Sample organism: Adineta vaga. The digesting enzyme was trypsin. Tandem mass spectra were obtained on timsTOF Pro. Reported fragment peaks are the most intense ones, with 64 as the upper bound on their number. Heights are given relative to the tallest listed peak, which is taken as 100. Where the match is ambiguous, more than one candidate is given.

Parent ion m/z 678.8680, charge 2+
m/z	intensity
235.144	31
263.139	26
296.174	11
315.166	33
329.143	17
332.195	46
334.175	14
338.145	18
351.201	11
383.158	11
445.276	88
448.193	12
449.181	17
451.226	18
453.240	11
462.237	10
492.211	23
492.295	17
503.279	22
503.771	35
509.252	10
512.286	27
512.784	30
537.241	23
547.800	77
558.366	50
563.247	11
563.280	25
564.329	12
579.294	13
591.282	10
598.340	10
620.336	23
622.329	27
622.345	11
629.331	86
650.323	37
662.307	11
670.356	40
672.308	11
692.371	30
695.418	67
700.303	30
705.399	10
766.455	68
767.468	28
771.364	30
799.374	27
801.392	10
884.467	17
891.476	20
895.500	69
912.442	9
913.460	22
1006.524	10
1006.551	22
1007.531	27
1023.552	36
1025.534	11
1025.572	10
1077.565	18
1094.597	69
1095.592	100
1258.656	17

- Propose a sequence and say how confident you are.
  1. VYAQEAHIIQGK, almost certain

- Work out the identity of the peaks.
  445.28 y4; 629.33 y11^2; 547.80 y10^2; 895.50 y8; 1094.60 y10; 766.46 y7; 695.42 y6; 558.37 y5; 332.20 y3; 670.36 precursor-NH3^2; 1023.55 y9; 503.77 y9-NH3^2; 315.17 y3-NH3; 235.14 a2; 512.78 y9^2 13C; 1007.53 b9-H2O; 512.29 y9^2; 799.37 b7; 263.14 b2; 563.28 a5; 620.34 y11-H2O^2; 492.21 int YAQE; 503.28 y9-H2O^2; 1077.57 y10-NH3; 451.23 int EAHI; 338.15 int EAH; 492.30 int HIIQ; 884.47 a8; 329.14 int AQE; 334.18 b3; 662.31 b6; 1025.53 b9; 591.28 b5; 1006.52 y9-NH3; 462.24 b4; 912.44 b8

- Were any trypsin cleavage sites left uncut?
  The peptide contains none.

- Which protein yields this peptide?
  RRM domain-containing protein (XAT740_LOCUS23737, A0A814WJP5, Adineta ricciae), residues 184 to 195.